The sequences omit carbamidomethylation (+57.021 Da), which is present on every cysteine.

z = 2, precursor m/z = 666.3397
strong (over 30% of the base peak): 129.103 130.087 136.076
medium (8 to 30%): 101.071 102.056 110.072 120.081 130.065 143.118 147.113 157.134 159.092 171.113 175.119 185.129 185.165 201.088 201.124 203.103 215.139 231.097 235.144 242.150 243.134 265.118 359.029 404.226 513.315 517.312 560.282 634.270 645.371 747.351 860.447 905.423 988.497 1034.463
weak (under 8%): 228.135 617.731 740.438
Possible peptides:
1. TEIQLLEGDEGK	0.95
Mods: none; Molecular formula: C56H94N14O23; Theoretical neutral mass: 1330.6616 Da; Backbone bonds with an ion: 6 of 11; Observed mass: 1330.665 Da; Stretches of unproven order: T1-E2, E7-G11
What each peak is:
ion	m/z
y1	147.113
y6	634.270
y7	747.351
y8	860.447
y9	988.497
b2	231.097
y1-H2O	129.103
y1-NH3	130.087
a2	203.103
immonium Q	101.071
immonium E	102.056

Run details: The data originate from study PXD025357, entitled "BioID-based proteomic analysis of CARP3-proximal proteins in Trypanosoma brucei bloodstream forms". Taxonomy: Trypanosoma brucei. The enzyme used for digestion was trypsin. Instrument: Q Exactive. Fragment m/z values are singly charged equivalents where a charge could be assigned, and as recorded otherwise.